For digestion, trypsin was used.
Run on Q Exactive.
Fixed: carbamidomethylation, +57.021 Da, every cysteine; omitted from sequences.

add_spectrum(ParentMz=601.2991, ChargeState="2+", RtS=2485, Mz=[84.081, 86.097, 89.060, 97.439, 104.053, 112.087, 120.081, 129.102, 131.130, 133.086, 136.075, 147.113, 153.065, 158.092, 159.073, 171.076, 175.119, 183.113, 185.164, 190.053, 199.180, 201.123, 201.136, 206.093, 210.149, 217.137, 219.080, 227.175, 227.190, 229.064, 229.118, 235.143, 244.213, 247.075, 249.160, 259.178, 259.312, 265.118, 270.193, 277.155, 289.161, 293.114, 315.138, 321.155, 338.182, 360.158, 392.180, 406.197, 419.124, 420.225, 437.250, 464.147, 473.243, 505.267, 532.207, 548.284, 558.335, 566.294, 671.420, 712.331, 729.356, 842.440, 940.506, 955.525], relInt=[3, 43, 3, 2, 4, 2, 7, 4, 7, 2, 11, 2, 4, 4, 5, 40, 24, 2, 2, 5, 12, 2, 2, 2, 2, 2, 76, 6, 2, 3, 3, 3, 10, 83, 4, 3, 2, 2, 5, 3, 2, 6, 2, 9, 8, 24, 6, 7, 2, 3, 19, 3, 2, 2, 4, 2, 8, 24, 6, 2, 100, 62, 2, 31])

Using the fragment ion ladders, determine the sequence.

A precursor at m/z 601.2991 with charge 2+ means a neutral mass of 1200.584 Da.

Here is the y series, read from the C-terminus and starting from water plus a proton (19.018):
y1 175.119: +156.101 = R
y2 338.182: +163.063 = Y
y3 437.250: +99.068 = V
y4 566.294: +129.044 = E
y5 729.356: +163.062 = Y
y6 842.440: +113.084 = L/I
y7 955.525: +113.085 = L/I
The gap from the last y ion to the whole peptide (MH+) is 246.07, which corresponds to maybe D + M; order not shown

b ions: N-terminus first, starting mass one proton (1.007):
b2 247.075: +246.068 = maybe D + M; order not shown
b3 360.158: +113.083 = L/I
b4 473.243: +113.085 = L/I

Together the steps give {246.068}LLYEVYR, with each open stretch written as its mass. Read L as L or I.

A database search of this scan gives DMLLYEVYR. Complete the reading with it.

DM accounts for the 246.068 gap (calc. 246.067).
Total: 1200.585 Da calculated, 1200.584 Da from the precursor.

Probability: 99%
Peak annotations:
| m/z | ion |
|---|---|
| 86.097 | L/I immonium |
| 104.053 | M immonium |
| 112.087 | R-NH3 immonium |
| 136.075 | Y immonium |
| 158.092 | y1-NH3+ |
| 175.119 | y1+ |
| 199.180 | internal LL-CO |
| 201.123 | internal EV-CO |
| 219.080 | a2+ |
| 227.175 | internal LL |
| 229.064 | b2-H2O+ |
| 229.118 | internal EV |
| 247.075 | b2+ |
| 249.160 | internal LY-CO |
| 265.118 | internal YE-CO |
| 277.155 | internal LY |
| 293.114 | internal YE |
| 321.155 | y2-NH3+ |
| 338.182 | y2+ |
| 360.158 | b3+ |
| 392.180 | internal YEV |
| 406.197 | internal LYE |
| 420.225 | y3-NH3+ |
| 437.250 | y3+ |
| 473.243 | b4+ |
| 505.267 | internal LYEV |
| 548.284 | y4-H2O+ |
| 566.294 | y4+ |
| 712.331 | y5-NH3+ |
| 729.356 | y5+ |
| 842.440 | y6+ |
| 955.525 | y7+ |